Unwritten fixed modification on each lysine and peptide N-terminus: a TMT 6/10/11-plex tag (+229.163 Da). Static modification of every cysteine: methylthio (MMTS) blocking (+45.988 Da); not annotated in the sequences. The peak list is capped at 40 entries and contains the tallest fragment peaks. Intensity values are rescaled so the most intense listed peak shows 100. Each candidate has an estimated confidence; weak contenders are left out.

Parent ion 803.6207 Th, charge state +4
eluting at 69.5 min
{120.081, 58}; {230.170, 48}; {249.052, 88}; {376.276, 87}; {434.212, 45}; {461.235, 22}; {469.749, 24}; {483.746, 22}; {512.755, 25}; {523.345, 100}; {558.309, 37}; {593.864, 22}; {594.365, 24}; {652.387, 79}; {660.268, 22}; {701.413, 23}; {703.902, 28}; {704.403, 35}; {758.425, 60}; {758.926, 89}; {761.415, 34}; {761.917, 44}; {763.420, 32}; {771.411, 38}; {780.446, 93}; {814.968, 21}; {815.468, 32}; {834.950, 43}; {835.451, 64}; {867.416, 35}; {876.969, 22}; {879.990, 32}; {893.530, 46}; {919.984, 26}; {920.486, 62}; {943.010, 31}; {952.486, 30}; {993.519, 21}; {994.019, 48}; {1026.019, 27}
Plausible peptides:
  RAGAEGS[Phospho]S[Phospho]NVFSM[Oxidation]FDQTQIQEFK (0.15)
  RAGAEGSS[Phospho]NVFS[Phospho]M[Oxidation]FDQTQIQEFK (0.15)
  RAGAEGSSNVFS[Phospho]M[Oxidation]FDQT[Phospho]QIQEFK (0.10)
  RAGAEGS[Phospho]SNVFS[Phospho]M[Oxidation]FDQTQIQEFK (0.10)
Localization is not certain.
Assignments (best match): y(2) (523.345), y(4) (780.446), y(1) (376.276), y(3) (652.387), immonium F (120.081), whole tag (230.170), y(5) (893.530), y(4)-NH3 (763.420)

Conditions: Sample origin: Mus musculus. Sample details: strain: C57BL/6J; material: quadriceps muscle; extract: TiO2 phosphopeptide enrichment (acetyl-lysine flow-through); sex: male; mixed groups: young, aged, aged + Corylin, pooled reference. Enzyme: trypsin. Which instrument? Orbitrap Fusion Lumos.